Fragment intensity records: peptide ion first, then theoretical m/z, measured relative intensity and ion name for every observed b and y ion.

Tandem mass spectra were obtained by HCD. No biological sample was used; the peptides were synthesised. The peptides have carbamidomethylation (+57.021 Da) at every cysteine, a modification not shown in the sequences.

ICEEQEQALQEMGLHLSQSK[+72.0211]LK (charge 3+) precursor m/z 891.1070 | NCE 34
147.113 68 y1
260.197 41 y2
460.313 13 y3
506.793 19 y8 2+
547.345 34 y4
591.846 18 y10 2+
657.366 23 y11 2+
675.404 13 y5
721.887 17 y12 2+
762.436 78 y6
785.917 19 y13 2+
842.459 59 y14 2+
875.520 74 y7
877.977 43 y15 2+
942.006 28 y16 2+
1006.528 43 y17 2+
1012.579 100 y8
1070.557 29 y18 2+
1125.663 19 y9
1135.078 19 y19 2+
1182.684 64 y10
1199.600 27 y20 2+
1313.725 63 y11
1442.767 62 y12
1570.826 48 y13
1683.910 20 y14

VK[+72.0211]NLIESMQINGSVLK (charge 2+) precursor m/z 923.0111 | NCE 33
147.113 16 y1
260.197 14 y2
300.192 92 b2
359.265 3 y3
414.235 100 b3
446.297 7 y4
503.319 30 y5
527.319 50 b4
617.362 36 y6
640.403 6 b5
730.446 25 y7
858.504 13 y8
989.545 12 y9
1076.577 40 y10
1205.620 78 y11
1318.703 53 y12
1431.788 14 y13
1545.830 28 y14

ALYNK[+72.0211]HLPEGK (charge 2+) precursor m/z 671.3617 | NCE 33
147.113 19 y1
185.128 22 b2
204.134 53 y2
333.177 9 y3
348.192 5 b3
430.230 100 y4
462.235 3 b4
497.769 13 y8 2+
543.314 26 y5
579.301 32 y9 2+
635.843 9 y10 2+
662.351 14 b5
680.373 26 y6
799.410 30 b6
880.489 14 y7
912.494 25 b7
994.532 23 y8
1138.589 8 b9
1157.595 26 y9

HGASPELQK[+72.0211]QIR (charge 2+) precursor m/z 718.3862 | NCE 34
175.119 19 y1
195.088 67 b2
266.125 26 b3
288.203 3 y2
353.157 31 b4
416.262 4 y3
510.759 2 b9 2+
542.311 12 y8 2+
579.252 4 b6
585.828 2 y9 2+
616.378 7 y4
692.336 3 b7
744.436 10 y5
820.395 5 b8
857.520 19 y6
986.563 9 y7
1020.511 4 b9
1083.616 100 y8
1148.569 3 b10
1170.648 52 y9
1241.685 55 y10
1298.706 94 y11

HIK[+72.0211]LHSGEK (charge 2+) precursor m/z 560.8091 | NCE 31
147.113 31 y1
251.150 71 b2
276.155 2 y2
333.177 12 y3
394.724 7 b6 2+
420.209 27 y4
423.235 29 b7 2+
451.266 11 b3
487.756 27 b8 2+
492.280 5 y8 2+
557.268 17 y5
564.350 2 b4
670.352 26 y6
701.409 15 b5
788.441 2 b6
845.463 3 b7
870.468 100 y7
974.505 14 b8
983.552 42 y8

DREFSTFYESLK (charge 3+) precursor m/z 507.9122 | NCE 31
147.113 45 y1
260.197 16 y2
272.135 19 b2
318.143 8 b5 2+
320.171 11 y5 2+
347.229 33 y3
393.705 7 y6 2+
401.178 28 b3
476.271 58 y4
548.246 32 b4
635.278 17 b5
639.335 100 y5
688.312 1 b11 2+
736.326 33 b6
786.403 51 y6
883.394 15 b7
887.451 7 y7
974.483 1 y8

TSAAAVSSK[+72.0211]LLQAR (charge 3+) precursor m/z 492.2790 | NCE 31
175.119 100 y1
189.087 23 b2
244.153 9 y4 2+
246.156 28 y2
260.124 13 b3
300.695 6 y5 2+
331.161 14 b4
374.215 55 y3
400.753 7 y6 2+
402.198 10 b5
438.227 7 b9 2+
444.269 7 y7 2+
487.299 71 y4
487.785 5 y8 2+
501.267 19 b6
537.319 1 y9 2+
551.311 1 b11 2+
588.299 4 b7
600.383 76 y5
800.499 3 y6
875.447 1 b9
887.531 17 y7
974.563 12 y8
1073.631 1 y9
1144.668 6 y10

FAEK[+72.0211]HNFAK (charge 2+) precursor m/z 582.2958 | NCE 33
147.113 71 y1
218.150 33 y2
219.113 70 b2
365.218 21 y3
408.722 39 y6 2+
473.243 27 y7 2+
479.261 30 y4
508.762 48 y8 2+
616.320 87 y5
799.373 54 b6
816.436 57 y6
945.479 100 y7
1016.516 44 y8

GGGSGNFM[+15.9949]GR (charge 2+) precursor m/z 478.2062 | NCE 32
115.050 17 b2
172.072 12 b3
175.119 100 y1
232.140 23 y2
259.104 15 b4
316.125 6 b5
320.647 2 y5 2+
379.176 22 y3
430.168 1 b6
526.244 30 y4
640.287 15 y5
697.309 32 y6
784.341 9 y7
841.362 3 y8

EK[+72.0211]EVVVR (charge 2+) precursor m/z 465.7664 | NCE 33
175.119 58 y1
274.187 22 y2
330.166 8 b2
373.256 42 y3
401.245 5 y6 2+
459.209 2 b3
472.324 42 y4
601.367 100 y5
801.483 6 y6